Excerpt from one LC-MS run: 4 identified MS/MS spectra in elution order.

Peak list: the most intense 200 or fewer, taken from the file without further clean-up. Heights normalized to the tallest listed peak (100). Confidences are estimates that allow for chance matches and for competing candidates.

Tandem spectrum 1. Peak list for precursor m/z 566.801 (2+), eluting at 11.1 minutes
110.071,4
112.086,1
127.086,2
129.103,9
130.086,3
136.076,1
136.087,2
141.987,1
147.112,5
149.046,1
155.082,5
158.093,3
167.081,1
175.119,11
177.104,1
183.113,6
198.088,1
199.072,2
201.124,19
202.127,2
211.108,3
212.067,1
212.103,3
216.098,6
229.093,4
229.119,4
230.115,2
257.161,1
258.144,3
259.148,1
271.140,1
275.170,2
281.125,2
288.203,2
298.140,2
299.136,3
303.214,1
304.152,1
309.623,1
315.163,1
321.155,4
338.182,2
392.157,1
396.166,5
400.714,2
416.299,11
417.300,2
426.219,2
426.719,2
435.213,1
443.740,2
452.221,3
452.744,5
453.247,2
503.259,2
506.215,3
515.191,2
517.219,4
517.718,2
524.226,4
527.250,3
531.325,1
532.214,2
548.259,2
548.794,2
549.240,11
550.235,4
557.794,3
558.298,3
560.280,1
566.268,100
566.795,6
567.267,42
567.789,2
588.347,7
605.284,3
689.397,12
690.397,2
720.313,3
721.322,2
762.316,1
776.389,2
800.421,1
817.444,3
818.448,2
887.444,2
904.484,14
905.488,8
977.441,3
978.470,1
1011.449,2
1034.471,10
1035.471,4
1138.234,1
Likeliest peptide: EVSQTGDLRK
Probability: 99%
Explained peaks: 147.112 is y1 +K, 303.214 is y2 +R, 416.299 is y3 +L, 531.325 is y4 +D, 588.347 is y5 +G, 689.397 is y6 +T, 817.444 is y7 +Q, 904.484 is y8 +S, 452.744 is y8(2+), 229.119 is b2 +EV, 129.103 is y1-H2O, 130.086 is y1-NH3, 800.421 is y7-NH3, 400.714 is y7-NH3(2+), 443.740 is y8-H2O(2+), 211.108 is b2-H2O, 298.140 is b3-H2O, 527.250 is b5-H2O, 201.124 is a2, 557.794 is precursor-H2O(2+), 112.086 is immonium R-NH3, 202.127 is a2 M+1, 417.300 is y3 M+1, 453.247 is y8(2+) M+1, 558.298 is precursor-H2O(2+) M+1, 690.397 is y6 M+1, 818.448 is y7 M+1, 905.488 is y8 M+1

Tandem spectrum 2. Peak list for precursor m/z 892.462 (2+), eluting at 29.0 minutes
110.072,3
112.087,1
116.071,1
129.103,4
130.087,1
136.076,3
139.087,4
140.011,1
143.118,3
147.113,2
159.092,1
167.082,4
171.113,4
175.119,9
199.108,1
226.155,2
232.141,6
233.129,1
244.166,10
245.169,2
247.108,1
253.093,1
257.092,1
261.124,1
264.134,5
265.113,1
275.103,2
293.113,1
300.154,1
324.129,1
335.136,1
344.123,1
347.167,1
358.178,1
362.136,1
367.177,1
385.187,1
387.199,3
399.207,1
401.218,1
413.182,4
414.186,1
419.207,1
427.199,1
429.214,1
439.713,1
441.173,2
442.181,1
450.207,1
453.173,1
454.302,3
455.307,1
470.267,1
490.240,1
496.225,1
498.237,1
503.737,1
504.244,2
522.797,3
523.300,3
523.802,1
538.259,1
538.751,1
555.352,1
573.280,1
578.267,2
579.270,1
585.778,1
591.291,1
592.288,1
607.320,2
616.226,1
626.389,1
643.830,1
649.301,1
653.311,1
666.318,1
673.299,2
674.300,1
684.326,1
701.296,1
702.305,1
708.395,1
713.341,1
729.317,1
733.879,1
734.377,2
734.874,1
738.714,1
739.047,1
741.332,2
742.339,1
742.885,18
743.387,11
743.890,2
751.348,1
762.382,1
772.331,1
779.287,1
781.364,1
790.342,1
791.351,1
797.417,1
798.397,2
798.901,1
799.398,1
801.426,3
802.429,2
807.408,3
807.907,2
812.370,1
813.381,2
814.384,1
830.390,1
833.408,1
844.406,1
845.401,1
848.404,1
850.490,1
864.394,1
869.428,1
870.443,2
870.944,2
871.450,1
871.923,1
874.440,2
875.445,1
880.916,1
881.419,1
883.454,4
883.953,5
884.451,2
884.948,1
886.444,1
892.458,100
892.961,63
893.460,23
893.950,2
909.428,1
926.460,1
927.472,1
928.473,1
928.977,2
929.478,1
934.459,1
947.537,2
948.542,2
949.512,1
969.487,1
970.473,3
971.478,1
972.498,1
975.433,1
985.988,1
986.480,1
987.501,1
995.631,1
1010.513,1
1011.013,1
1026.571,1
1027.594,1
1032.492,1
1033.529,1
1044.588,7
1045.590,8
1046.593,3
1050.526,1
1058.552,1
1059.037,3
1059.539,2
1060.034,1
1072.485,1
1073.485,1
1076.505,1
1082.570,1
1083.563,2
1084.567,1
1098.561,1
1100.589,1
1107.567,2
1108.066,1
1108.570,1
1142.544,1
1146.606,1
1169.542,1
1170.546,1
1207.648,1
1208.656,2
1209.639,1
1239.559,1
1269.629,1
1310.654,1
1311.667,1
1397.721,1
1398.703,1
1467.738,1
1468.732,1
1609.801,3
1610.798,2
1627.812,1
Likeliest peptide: AVEPTWLTASNARPDR
Probability: 99%
Explained peaks: 175.119 is y1 +R, 387.199 is y3 +PD, 886.444 is y8, 987.501 is y9 +T, 1100.589 is y10 +L, 643.830 is y11(2+) +W, 742.885 is y13(2+) +PT, 807.408 is y14(2+) +E, 171.113 is b2 +AV, 300.154 is b3 +E, 797.417 is b7, 1397.721 is b13, 1609.801 is b15 +PD, 869.428 is y8-NH3, 970.473 is y9-NH3, 1082.570 is y10-H2O, 1083.563 is y10-NH3, 1269.629 is y11-NH3, 1467.738 is y13-NH3, 733.879 is y13-H2O(2+), 734.377 is y13-NH3(2+), 143.118 is a2, 883.454 is precursor-H2O(2+), 883.953 is precursor-NH3(2+), 892.458 is precursor(2+), 367.177 is PTW-H2O internal, 385.187 is PTW internal, 401.218 is TWL internal, 112.087 is immonium R-NH3, 159.092 is immonium W, 734.874 is y13-NH3(2+) M+1, 743.387 is y13(2+) M+1, 743.890 is y13(2+) M+2, 807.907 is y14(2+) M+1, 884.451 is precursor-NH3(2+) M+1, 884.948 is precursor-NH3(2+) M+2, 892.961 is precursor(2+) M+1, 893.460 is precursor(2+) M+2, 971.478 is y9-NH3 M+1, 1084.567 is y10-NH3 M+1, 1468.732 is y13-NH3 M+1, 1610.798 is b15 M+1

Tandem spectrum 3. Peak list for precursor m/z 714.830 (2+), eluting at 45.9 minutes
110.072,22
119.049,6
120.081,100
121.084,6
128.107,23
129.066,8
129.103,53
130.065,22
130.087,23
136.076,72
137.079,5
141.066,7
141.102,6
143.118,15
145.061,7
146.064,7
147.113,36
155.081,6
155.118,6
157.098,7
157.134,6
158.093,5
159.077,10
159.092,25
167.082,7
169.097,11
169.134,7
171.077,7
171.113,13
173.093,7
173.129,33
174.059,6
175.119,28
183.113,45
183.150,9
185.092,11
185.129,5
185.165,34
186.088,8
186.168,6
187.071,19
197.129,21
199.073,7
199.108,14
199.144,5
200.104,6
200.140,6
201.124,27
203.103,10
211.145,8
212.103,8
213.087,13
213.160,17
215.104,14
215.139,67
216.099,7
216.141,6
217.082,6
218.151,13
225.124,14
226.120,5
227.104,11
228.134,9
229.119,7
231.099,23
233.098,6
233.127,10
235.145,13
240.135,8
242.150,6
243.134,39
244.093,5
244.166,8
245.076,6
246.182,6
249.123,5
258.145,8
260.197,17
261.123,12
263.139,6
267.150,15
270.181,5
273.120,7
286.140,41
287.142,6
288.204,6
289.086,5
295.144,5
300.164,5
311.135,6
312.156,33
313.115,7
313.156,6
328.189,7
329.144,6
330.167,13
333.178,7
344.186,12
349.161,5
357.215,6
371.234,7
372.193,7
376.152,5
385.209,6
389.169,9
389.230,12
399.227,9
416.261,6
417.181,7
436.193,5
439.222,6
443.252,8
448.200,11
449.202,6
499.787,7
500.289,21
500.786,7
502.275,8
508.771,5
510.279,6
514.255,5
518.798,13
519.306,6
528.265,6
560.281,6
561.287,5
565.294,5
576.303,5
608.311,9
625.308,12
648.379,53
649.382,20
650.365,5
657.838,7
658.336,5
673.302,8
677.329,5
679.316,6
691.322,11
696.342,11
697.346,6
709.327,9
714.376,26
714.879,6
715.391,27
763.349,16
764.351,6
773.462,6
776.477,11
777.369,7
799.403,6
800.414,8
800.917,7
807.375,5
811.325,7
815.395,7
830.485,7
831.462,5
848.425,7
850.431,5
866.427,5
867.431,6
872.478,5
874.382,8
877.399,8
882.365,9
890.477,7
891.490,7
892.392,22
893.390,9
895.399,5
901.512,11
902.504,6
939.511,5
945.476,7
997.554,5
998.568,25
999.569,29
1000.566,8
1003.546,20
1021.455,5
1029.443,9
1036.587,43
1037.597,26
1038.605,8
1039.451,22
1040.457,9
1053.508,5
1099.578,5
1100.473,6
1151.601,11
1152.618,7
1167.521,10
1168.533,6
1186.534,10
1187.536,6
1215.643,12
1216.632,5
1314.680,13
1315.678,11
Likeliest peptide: ELFFEDSIDDAK
Probability: 99%
Explained peaks: 147.113 is y1 +K, 218.151 is y2 +A, 333.178 is y3 +D, 448.200 is y4 +D, 763.349 is y7 +DSI, 892.392 is y8 +E, 1039.451 is y9 +F, 1186.534 is y10 +F, 243.134 is b2 +EL, 129.103 is y1-H2O, 130.087 is y1-NH3, 200.140 is y2-H2O, 201.124 is y2-NH3, 874.382 is y8-H2O, 1021.455 is y9-H2O, 225.124 is b2-H2O, 372.193 is b3-H2O, 215.139 is a2, 120.081 is immonium F, 121.084 is immonium F M+1, 216.141 is a2 M+1, 449.202 is y4 M+1, 764.351 is y7 M+1, 893.390 is y8 M+1, 1040.457 is y9 M+1, 1187.536 is y10 M+1

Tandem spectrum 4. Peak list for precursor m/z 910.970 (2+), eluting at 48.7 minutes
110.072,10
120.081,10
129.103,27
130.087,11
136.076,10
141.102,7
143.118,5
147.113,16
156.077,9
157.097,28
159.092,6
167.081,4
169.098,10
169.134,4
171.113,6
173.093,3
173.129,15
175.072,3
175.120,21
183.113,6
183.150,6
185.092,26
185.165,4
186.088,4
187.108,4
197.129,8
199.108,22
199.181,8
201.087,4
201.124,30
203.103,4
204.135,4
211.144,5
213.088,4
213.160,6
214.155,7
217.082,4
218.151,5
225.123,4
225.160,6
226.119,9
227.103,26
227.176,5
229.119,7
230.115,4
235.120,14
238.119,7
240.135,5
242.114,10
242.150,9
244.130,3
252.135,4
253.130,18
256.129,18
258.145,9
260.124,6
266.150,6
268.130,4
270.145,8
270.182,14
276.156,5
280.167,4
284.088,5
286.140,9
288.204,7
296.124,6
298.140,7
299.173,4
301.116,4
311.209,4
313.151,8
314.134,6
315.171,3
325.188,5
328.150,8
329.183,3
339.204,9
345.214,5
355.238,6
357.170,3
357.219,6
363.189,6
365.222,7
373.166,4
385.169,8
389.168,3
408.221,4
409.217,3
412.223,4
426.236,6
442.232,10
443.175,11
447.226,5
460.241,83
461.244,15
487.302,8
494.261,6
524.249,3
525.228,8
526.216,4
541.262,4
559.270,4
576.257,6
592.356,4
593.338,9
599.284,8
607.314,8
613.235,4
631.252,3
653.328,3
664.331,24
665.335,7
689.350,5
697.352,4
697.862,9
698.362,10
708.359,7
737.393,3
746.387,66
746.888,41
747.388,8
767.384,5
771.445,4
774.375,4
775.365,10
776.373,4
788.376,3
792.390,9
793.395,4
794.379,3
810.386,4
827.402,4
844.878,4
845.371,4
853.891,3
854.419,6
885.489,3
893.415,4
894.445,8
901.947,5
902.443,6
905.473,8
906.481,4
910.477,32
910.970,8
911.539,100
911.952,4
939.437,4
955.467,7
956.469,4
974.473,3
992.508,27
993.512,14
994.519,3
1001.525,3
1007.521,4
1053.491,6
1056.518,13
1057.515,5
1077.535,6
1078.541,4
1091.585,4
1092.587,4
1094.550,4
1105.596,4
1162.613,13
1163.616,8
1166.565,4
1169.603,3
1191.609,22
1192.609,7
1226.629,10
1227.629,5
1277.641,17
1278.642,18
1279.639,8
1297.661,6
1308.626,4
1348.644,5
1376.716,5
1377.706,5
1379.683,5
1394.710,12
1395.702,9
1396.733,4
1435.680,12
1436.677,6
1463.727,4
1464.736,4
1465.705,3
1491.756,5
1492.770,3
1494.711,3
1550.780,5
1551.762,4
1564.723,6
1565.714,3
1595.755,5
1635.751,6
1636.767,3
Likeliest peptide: SLEPPAGLTTSNFSLMR
Probability: 99%
Explained peaks: 175.120 is y1 +R, 767.384 is y6, 854.419 is y7 +S, 955.467 is y8 +T, 1056.518 is y9 +T, 1169.603 is y10 +L, 1226.629 is y11 +G, 1297.661 is y12 +A, 1394.710 is y13 +P, 697.862 is y13(2+), 1491.756 is y14 +P, 746.387 is y14(2+), 201.124 is b2 +SL, 1376.716 is y13-H2O, 1377.706 is y13-NH3, 689.350 is y13-NH3(2+), 737.393 is y14-H2O(2+), 183.113 is b2-H2O, 173.129 is a2, 902.443 is precursor-NH3(2+), 910.970 is precursor(2+), 226.119 is PAG internal, 242.150 is AGL internal, 266.150 is PPA internal, 339.204 is PAGL internal, 120.081 is immonium F, 698.362 is y13(2+) M+1, 746.888 is y14(2+) M+1, 747.388 is y14(2+) M+2, 956.469 is y8 M+1, 1057.515 is y9 M+1, 1227.629 is y11 M+1, 1395.702 is y13 M+1, 1492.770 is y14 M+1
Further peaks fit a co-eluting peptide: GVISSVDGISLQGFPSEK (2+), giving 147.113 is y1, 157.097 is b2, 270.182 is b3, 276.156 is y2, 363.189 is y3, 460.241 is y4, 607.314 is y5, 664.331 is y6, 792.390 is y7, 905.473 is y8, 992.508 is y9, 1105.596 is y10, 1162.613 is y11, 1277.641 is y12, 1550.780 is y15

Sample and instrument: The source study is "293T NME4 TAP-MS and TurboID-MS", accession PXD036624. The biological material was derived from Homo sapiens. The sample: strain: HEK293T; material: cells; treatment: bait: NME4. Enzyme: trypsin. These are HCD spectra acquired on Q Exactive HF.